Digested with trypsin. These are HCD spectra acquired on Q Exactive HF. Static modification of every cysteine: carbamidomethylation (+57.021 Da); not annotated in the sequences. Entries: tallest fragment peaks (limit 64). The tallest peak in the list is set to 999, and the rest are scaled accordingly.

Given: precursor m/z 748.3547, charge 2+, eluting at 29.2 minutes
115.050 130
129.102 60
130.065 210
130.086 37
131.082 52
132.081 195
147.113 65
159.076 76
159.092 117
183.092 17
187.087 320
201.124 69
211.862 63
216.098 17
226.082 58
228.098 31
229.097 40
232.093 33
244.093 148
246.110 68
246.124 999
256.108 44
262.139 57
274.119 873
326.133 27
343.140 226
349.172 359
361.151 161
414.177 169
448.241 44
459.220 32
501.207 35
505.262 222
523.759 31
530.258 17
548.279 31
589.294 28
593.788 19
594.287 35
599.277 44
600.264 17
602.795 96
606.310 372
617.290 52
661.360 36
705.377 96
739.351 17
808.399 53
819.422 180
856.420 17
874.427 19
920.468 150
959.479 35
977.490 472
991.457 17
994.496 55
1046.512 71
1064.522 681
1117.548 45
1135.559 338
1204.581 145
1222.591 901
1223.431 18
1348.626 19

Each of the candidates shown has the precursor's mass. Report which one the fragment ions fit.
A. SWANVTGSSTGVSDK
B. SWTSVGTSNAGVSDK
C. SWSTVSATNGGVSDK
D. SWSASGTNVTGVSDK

Which one? D, SWSASGTNVTGVSDK. Matched b and y ions by option: 9 for A, 8 for B, 10 for C and 16 for D.

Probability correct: 99%
Peak assignments: 129.10 is y1-H2O, 130.09 is y1-NH3, 131.08 is int(SA-CO), 147.11 is y1, 159.08 is int(SA), 159.09 is imm. W, 201.12 is int(VT), 216.10 is int(TN), 228.10 is int(SAS-H2O), 246.11 is int(SAS), 246.12 is a2, 256.11 is b2-H2O, 262.14 is y2, 274.12 is b2, 343.14 is b3-H2O, 349.17 is y3, 361.15 is b3, 414.18 is b4-H2O, 448.24 is y4, 501.21 is b5-H2O, 505.26 is y5, 523.76 is y11-H2O^2, 602.80 is y13-H2O^2, 606.31 is y6, 705.38 is y7, 739.35 is prec-H2O^2, 819.42 is y8, 920.47 is y9, 959.48 is y10-H2O, 977.49 is y10, 991.46 is b10, 1046.51 is y11-H2O, 1064.52 is y11, 1117.55 is y12-H2O, 1135.56 is y12, 1204.58 is y13-H2O, 1222.59 is y13